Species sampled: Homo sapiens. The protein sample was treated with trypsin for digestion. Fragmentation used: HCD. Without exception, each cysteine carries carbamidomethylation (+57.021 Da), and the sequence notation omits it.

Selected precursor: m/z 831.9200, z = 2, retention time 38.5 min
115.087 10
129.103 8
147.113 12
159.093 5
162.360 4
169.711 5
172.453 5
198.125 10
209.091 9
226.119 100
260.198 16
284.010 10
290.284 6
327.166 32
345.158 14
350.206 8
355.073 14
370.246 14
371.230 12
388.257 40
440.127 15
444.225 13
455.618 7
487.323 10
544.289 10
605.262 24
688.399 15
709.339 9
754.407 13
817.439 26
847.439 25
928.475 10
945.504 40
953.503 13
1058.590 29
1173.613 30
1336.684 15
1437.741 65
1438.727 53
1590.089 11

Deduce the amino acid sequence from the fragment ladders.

For the precursor at m/z 831.9200 in charge state 2+, the neutral mass is 1661.825 Da.

From the C-terminus, the y series, with water plus one proton (19.018) as its origin:
y1 147.113: +128.095 = K
y2 260.198: +113.085 = L/I
y3 388.257: +128.059 = Q
y4 487.323: +99.066 = V
y6 688.399: +201.076 = perhaps N + S (order unknown)
y7 817.439: +129.040 = E
y8 945.504: +128.065 = Q
y9 1058.590: +113.086 = L/I
y10 1173.613: +115.023 = D
y11 1336.684: +163.071 = Y
y12 1437.741: +101.057 = T
Delta (MH+ - last y): 225.09 = perhaps P + Q (order unknown)

b-ion series, N-terminus onward, starting at 1.007 (a proton):
b2 226.119: +225.112 = perhaps P + Q (order unknown)
b3 327.166: +101.047 = T
b5 605.262: +278.096 = perhaps D + Y, or F + M (order unknown)

Together the steps give {225.112}TYDLQE{201.076}VQLK, with each open stretch written as its mass. Read L as L or I.

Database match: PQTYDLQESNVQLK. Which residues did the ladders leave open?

- PQ: calculated 225.111, observed 225.112
- SN: calculated 201.075, observed 201.076
Total: 1661.826 Da calculated, 1661.825 Da from the precursor.

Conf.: confident, 99%
Peak annotations: 129.10 is y1-H2O; 147.11 is y1; 198.13 is a2; 209.09 is b2-NH3; 226.12 is b2; 260.20 is y2; 327.17 is b3; 370.25 is y3-H2O; 371.23 is y3-NH3; 388.26 is y3; 487.32 is y4; 605.26 is b5; 688.40 is y6; 817.44 is y7; 928.48 is y8-NH3; 945.50 is y8; 1058.59 is y9; 1173.61 is y10; 1336.68 is y11; 1437.74 is y12